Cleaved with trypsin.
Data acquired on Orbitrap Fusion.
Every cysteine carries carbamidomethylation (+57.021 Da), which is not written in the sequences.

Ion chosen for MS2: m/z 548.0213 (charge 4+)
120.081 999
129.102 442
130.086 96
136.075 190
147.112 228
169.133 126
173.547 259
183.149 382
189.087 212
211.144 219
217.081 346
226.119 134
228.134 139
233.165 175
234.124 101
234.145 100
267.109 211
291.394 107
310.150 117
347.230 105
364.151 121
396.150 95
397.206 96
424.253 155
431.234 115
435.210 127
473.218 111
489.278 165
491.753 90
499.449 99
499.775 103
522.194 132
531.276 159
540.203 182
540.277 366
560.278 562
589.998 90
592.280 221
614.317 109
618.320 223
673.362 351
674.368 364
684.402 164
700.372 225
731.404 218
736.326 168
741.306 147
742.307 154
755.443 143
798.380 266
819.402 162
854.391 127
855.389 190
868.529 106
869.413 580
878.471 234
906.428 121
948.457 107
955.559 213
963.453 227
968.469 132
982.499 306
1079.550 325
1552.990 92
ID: GSEEHPVINFPLATHYSYK
Confidence: 99%
PTMs: none
Elemental formula: C101H145N25O30
Calculated monoisotopic mass: 2188.0589 Da
Explained intensity: 42%
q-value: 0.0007
Stretches of unproven order: G1-H5, P6-V7, I8-N9, T14-Y16, S17-Y18
Peak identities: imm F at 120.081; y1-18 at 129.102; y1-17 at 130.086; imm Y at 136.075; y1 at 147.112; internal-ATH at 310.150; internal-EEH at 396.150; y3 at 397.206; internal-PVIN at 424.253; y7^2+ at 435.210; b9-18^2+ at 473.218; y8^2+ at 491.753; b5-18 at 522.194; y9-18^2+ at 531.276; b5 at 540.203; y9^2+ at 540.277; b7 at 736.326; y6 at 798.380; y7 at 869.413; b9 at 963.453; y8 at 982.499; y9 at 1079.550